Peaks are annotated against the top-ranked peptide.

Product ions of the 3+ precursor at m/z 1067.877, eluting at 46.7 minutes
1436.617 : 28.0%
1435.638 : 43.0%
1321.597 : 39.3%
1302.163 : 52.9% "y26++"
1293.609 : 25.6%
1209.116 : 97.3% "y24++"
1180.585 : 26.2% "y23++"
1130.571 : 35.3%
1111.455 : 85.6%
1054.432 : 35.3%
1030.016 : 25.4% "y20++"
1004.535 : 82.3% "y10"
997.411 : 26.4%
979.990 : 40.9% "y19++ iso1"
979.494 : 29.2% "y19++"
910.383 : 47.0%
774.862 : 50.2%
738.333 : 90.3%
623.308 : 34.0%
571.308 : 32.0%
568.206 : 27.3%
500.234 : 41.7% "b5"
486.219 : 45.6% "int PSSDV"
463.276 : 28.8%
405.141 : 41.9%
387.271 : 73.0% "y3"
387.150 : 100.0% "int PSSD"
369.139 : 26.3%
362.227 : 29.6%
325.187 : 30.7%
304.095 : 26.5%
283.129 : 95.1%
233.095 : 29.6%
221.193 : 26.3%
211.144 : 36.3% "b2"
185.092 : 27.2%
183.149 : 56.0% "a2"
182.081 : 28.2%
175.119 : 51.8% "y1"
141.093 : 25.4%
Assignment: LPSSDVSVGTTVTPTGWGRPSDSASGISDVLR (high, 90%)
PTMs: none
Theoretical neutral mass: 3200.5949 Da
Explained intensity: 43%
Bond coverage: 10 of 31
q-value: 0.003
Neutral mass: 3200.609 Da
Order not fixed by the main ion series: L1-P2, S3-D5, S7-V8, T10-V12, P14-D22, S23-D29, V30-L31

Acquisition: The specimen is from Penaeus vannamei. Sample details: material: hepatopancreas; treatment: white spot syndrome virus infection; time: 12 h post infection. Enzyme: trypsin. Spectra from Q Exactive HF.